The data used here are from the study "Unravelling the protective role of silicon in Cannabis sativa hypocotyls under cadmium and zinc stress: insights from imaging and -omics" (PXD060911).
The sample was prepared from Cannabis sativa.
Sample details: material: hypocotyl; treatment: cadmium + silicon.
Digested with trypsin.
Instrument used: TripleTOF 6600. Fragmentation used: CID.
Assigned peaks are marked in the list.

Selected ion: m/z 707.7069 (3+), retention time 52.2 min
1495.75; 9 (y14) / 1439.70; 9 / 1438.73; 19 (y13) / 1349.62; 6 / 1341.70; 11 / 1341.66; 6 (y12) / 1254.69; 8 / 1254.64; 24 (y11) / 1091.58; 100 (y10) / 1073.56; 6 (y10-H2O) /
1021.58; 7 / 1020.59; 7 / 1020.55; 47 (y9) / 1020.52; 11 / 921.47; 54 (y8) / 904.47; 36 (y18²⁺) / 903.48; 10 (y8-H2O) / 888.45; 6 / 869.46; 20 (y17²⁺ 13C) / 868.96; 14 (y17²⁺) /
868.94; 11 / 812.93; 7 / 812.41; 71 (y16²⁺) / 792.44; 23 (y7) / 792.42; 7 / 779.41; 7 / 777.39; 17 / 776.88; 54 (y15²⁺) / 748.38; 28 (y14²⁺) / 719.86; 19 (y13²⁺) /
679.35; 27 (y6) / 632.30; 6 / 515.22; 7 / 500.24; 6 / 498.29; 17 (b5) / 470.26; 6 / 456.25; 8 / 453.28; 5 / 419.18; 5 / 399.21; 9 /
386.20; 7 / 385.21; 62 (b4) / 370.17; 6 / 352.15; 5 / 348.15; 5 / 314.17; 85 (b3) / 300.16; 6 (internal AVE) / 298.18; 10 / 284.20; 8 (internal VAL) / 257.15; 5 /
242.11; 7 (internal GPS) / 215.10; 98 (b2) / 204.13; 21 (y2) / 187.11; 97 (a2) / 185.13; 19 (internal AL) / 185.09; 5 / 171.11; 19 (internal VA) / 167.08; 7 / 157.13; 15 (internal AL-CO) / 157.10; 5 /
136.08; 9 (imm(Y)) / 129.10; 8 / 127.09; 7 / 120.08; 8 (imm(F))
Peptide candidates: {"DVVALAGGPSYAVELGRFDGK": "confident, 99%"}
Mods: none; Chemical formula: C95H149N25O30; Mass error: +4.1 ppm; Cleavages seen: 15 of 20; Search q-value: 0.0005; Taxon: Cannabis sativa; Precursor neutral mass: 2120.099 Da